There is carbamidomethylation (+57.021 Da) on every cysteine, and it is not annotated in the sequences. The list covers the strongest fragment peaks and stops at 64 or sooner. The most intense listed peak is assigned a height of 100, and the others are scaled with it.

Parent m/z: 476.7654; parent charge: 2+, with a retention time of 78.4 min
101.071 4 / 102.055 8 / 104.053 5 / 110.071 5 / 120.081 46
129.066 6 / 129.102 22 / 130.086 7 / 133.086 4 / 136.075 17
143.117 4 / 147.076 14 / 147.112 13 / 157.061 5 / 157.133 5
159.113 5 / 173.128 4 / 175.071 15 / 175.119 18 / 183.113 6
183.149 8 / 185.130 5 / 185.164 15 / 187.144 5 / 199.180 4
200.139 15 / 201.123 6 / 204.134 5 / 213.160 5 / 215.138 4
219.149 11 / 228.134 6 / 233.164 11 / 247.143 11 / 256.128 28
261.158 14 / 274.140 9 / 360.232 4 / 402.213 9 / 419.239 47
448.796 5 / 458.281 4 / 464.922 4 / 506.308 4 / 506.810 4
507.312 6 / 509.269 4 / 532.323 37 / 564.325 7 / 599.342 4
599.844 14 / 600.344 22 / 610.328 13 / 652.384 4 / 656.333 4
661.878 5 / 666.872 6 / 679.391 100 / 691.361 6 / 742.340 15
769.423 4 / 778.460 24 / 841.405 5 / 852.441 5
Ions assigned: 679.391 -> y5 | 419.239 -> y3 | 120.081 -> imm F | 532.323 -> y4 | 256.128 -> b3-18 | 778.460 -> y6 | 175.119 -> y1 | 175.071 -> b2 | 261.158 -> internal FL | 147.076 -> a2 | 233.164 -> internal FL-28 | 247.143 -> internal VF | 219.149 -> internal VF-28 | 402.213 -> y3-17 | 274.140 -> b3 | 157.061 -> b2-18
Candidates, best first: {"SSVFLPFR": "99%"}
Molecular formula: C46H69N11O11 | Calculated monoisotopic mass: 951.5178 Da | Bond coverage: 5 of 7 | Measured neutral mass: 951.516 Da | Stretches of unproven order: P6-F7

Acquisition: The protease here was trypsin. Spectra were acquired by HCD fragmentation; the instrument was Orbitrap Exploris 480.